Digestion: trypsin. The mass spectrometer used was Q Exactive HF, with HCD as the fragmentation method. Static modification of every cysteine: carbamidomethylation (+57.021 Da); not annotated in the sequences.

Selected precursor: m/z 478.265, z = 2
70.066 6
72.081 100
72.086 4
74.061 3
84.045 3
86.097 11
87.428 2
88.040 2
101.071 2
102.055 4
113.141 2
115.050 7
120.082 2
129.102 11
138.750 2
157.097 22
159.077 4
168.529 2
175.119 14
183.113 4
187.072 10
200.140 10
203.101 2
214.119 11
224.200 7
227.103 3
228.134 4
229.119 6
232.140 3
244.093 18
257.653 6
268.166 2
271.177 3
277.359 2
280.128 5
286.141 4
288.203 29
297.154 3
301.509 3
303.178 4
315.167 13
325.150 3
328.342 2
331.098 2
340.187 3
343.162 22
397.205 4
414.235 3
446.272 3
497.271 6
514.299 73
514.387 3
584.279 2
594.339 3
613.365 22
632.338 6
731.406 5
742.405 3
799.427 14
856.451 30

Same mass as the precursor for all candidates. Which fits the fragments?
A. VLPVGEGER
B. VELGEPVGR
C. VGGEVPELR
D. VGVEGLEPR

The answer is C.

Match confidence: firm, 99%
Marked peaks:
mz,ion
175.119,y1
288.203,y2
514.299,y4
257.653,y4^2
613.365,y5
742.405,y6
799.427,y7
856.451,y8
157.097,b2
214.119,b3
343.162,b4
271.177,y2-17
497.271,y4-17
325.150,b4-18
129.102,a2
315.167,a4
115.050,internal-GG
159.077,internal-GE-28
187.072,internal-GE
227.103,internal-PE
229.119,internal-EV
244.093,internal-GGE
286.141,internal-GEV
340.187,internal-PEL
70.066,Imm-P
72.081,Imm-V
84.045,Imm-E-18
86.097,Imm-L/I
102.055,Imm-E